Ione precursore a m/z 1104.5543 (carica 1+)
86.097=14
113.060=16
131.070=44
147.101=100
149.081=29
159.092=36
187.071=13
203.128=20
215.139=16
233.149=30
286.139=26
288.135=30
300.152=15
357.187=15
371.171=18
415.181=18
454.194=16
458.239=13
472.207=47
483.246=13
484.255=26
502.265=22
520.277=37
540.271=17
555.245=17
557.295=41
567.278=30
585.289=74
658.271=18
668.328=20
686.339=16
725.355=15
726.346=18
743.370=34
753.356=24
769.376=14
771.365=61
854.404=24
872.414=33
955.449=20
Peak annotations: 233.149: y2, 520.277: y4, 187.071: b2, 300.152: b3, 415.181: b4, 472.207: b5, 585.289: b6, 771.365: b7, 872.414: b8, 215.139: y2-18, 502.265: y4-18, 454.194: b5-18, 567.278: b6-18, 753.356: b7-18, 854.404: b8-18, 955.449: b9-18, 557.295: a6, 743.370: a7, 286.139: LDG internal, 288.135: WT internal, 458.239: GLWT internal, 86.097: imm(L/I), 159.092: imm(W)
Matches: {"GELDGLWTTI": "99%"}
Modified residues: none | Elemental formula: C50H77N11O17 | Monoisotopic mass: 1103.5499 Da | Bond coverage: 7 of 9 | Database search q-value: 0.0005 | Measured neutral mass: 1103.547 Da | Stretches of unproven order: G1-E2, T9-I10

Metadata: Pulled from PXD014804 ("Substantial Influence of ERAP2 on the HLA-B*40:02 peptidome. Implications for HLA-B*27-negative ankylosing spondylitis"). Sample: Homo sapiens. Sample details: strain: HMy2.C1R transfected with HLA-B*40:02; material: B lymphoblastoid cells; extract: HLA class I-bound peptides (W6/32 immunoaffinity, acid elution). Prep note: protease digestion skipped. MS2 spectra: HCD, acquired on Q Exactive.